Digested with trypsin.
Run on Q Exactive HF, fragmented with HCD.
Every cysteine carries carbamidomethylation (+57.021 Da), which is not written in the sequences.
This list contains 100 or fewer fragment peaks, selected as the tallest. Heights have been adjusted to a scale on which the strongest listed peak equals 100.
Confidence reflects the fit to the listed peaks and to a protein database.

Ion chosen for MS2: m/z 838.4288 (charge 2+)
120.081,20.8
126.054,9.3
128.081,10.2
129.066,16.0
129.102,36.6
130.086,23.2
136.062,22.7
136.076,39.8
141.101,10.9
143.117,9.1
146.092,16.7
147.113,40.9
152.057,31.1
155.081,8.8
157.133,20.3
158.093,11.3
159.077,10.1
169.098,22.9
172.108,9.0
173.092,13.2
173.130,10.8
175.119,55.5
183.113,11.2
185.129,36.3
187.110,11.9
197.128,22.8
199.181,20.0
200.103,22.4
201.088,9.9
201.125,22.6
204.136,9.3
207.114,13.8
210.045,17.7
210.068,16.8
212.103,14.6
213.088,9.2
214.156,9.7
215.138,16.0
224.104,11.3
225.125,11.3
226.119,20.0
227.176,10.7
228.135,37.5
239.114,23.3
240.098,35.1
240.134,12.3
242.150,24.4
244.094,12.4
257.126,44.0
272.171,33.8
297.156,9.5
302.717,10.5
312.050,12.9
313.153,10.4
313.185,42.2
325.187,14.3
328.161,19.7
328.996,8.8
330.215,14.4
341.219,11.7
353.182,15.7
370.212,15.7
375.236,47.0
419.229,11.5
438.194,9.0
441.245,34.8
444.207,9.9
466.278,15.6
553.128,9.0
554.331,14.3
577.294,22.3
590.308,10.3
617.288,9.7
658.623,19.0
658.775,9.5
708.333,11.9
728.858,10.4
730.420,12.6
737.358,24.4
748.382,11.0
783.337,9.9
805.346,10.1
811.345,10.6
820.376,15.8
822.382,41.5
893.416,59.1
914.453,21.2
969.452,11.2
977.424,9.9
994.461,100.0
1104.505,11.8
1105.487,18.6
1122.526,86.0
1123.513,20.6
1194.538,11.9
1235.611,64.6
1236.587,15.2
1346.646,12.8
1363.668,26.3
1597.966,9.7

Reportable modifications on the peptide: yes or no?
No.

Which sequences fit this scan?
1. LAQQLQTANMSDSIR (99%)

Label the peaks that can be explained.
157.13 (a(2)); 158.09 (y(1)-NH3); 175.12 (y(1)); 185.13 (b(2)); 313.19 (b(3)); 328.16 (int(AQQ)); 370.21 (int(QQL)); 375.24 (y(3)); 441.25 (b(4)); 554.33 (b(5)); 577.29 (y(5)); 708.33 (y(6)); 737.36 (y(13)-H2O++); 805.35 (y(7)-NH3); 822.38 (y(7)); 893.42 (y(8)); 977.42 (y(9)-NH3); 994.46 (y(9)); 1104.51 (y(10)-H2O); 1105.49 (y(10)-NH3); 1122.53 (y(10)); 1235.61 (y(11)); 1346.65 (y(12)-NH3); 1363.67 (y(12))